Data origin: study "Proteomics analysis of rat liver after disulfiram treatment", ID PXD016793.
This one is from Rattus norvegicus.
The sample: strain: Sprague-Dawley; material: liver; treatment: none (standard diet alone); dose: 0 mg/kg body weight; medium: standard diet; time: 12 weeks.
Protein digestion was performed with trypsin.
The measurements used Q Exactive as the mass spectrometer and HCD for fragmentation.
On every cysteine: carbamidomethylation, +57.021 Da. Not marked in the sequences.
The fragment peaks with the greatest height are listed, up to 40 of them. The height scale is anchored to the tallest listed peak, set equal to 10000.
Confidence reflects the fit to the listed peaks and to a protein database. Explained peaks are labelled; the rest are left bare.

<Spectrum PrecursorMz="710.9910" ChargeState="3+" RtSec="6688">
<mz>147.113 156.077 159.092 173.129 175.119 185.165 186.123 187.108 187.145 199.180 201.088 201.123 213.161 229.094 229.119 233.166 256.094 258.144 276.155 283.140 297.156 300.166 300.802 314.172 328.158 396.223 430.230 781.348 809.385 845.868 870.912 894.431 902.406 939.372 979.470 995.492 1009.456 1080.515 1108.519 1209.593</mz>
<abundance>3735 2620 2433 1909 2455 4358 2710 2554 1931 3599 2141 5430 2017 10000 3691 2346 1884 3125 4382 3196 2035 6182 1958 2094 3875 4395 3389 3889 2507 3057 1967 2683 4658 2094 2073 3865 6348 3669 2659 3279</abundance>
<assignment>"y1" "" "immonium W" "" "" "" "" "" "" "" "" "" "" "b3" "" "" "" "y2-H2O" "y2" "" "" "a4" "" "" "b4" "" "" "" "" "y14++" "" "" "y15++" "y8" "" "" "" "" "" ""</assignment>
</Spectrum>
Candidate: GGNVLITDTWISM(+15.99)GQEDEK plus a sodium ion in place of a proton (+21.982 Da), site not determined
Confidence: toss-up
Measured neutral mass: 2129.951 Da